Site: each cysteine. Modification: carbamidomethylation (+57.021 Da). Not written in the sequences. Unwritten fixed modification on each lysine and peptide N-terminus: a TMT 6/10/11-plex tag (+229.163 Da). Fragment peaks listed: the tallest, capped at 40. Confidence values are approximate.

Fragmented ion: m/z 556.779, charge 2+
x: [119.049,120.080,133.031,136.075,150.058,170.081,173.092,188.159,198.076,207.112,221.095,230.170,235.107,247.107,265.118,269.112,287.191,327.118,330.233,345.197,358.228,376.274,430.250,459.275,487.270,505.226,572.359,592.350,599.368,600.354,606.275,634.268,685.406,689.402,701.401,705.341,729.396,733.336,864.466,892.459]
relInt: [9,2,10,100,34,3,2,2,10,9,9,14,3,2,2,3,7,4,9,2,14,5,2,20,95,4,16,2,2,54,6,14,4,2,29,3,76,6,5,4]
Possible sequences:
  GAEIEYAM | firm
Chemical formula: C46[13C]4H78N9[15N]O16S | Calculated mass: 1111.5423 Da | Explained intensity: 83% | Cleavages seen: 7 of 7 | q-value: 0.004 | Species: Homo sapiens | Observed mass: 1111.543 Da
Identified fragments:
immonium Y	136.08
b3	487.27
b5	729.40
b4	600.35
y1	150.06
a5	701.40
a3	459.28
a4	572.36
b2	358.23
cleaved tag	230.17
a2	330.23
internal YA-CO	207.11
y2	221.10
b1	287.19
a6	864.47
b6	892.46
internal YA	235.11

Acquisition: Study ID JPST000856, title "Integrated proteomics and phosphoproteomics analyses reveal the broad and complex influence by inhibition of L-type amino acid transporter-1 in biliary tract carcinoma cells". Sample from Homo sapiens. Conditions of this sample: strain: KKU-213; material: biliary tract cancer cells; extract: whole proteome. Proteolysis was carried out with trypsin. The instrument used was Q Exactive.